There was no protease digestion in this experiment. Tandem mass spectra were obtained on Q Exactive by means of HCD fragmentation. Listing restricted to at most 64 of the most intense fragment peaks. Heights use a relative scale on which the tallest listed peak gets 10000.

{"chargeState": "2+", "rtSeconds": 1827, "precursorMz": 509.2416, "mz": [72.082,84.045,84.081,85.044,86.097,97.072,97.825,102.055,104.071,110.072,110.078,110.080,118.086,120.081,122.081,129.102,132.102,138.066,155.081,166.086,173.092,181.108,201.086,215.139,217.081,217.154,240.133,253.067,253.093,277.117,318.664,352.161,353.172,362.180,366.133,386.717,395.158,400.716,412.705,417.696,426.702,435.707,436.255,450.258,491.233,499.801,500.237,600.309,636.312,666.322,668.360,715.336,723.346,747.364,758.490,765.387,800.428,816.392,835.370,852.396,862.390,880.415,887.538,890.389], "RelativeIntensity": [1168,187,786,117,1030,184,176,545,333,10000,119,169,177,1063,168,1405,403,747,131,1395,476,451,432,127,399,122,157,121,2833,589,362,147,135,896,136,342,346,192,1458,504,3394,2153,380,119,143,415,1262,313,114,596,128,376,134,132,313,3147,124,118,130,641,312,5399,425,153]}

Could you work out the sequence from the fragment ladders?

Precursor at m/z 509.2416 and 2+, hence neutral mass 1016.469 Da.

The y ions, taken from the C-terminus, build up from water plus a proton (19.018):
y1 166.086: +147.068 = F
y ion 666.322: +500.236 = a gap, left open
y ion 765.387: +99.065 = V
y ion 880.415: +115.028 = D
Remainder from the last y ion to MH+: 137.06 = H

b series (read from the N-terminus; start 1.007, a proton):
b2 253.093: +252.086 = tentatively D + H, order unknown
b3 352.161: +99.068 = V
b ion 723.346: +371.185 = a gap, left open
b ion 852.396: +129.050 = E
Mass difference, last b ion to MH+ minus H2O: 147.07 = F

Result: HDV[gap 371.185]EF, incomplete where a mass is shown.

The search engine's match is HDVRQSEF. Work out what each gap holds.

371.185 = RQS (calculated 371.192)
The peptide's calculated mass is 1016.468 Da.

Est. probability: 99%
Peak annotations: immonium H = 110.07, y7 = 880.42, b7++ = 426.70, y6 = 765.39, b2 = 253.09, y1 = 166.09, parent-H2O++ = 500.24, immonium V = 72.08, immonium F = 120.08, b6++ = 362.18, b7 = 852.40, y5 = 666.32, y2-H2O = 277.12, immonium E = 102.06, b7-H2O++ = 417.70, SE internal = 217.08, b5++ = 318.66, immonium E-H2O = 84.05, b3 = 352.16, b4-NH3 = 491.23, b6-H2O++ = 353.17, b6 = 723.35, b7-NH3 = 835.37